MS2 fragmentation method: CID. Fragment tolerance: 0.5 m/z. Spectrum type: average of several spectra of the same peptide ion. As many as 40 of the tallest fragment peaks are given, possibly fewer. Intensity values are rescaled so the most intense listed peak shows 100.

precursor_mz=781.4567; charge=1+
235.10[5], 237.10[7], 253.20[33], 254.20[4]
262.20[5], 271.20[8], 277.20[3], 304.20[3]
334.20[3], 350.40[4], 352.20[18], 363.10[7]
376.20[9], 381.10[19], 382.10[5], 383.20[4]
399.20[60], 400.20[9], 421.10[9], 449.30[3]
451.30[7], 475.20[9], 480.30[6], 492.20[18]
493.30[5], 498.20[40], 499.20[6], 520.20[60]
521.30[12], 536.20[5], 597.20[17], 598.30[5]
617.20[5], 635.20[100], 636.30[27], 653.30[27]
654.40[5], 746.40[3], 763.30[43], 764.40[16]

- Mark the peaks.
  399.20 y3, 498.20 y4, 597.20 y5, 520.20 b5, 635.20 b6, 381.10 y3-18, 617.20 b6-18, 492.20 a5, 763.30 p-18, 382.10 y3-18 M+1, 400.20 y3 M+1, 499.20 y4 M+1, 521.30 b5 M+1, 598.30 y5 M+1, 636.30 b6 M+1

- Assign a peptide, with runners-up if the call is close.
  #1 LAVVHDK, probability 0.99

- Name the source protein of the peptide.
  Maltodextrin phosphorylase (malP, P00490), residues 397 to 403.

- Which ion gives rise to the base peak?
  The peak at m/z 635.20 comes from b6, that is, the first 6 residues (LAVVHD), charge 1+.

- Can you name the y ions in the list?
  y3, y4 and y5.

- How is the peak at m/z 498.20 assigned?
  m/z 498.20 is assigned as y4, that is, the last 4 residues (VHDK), charge 1+.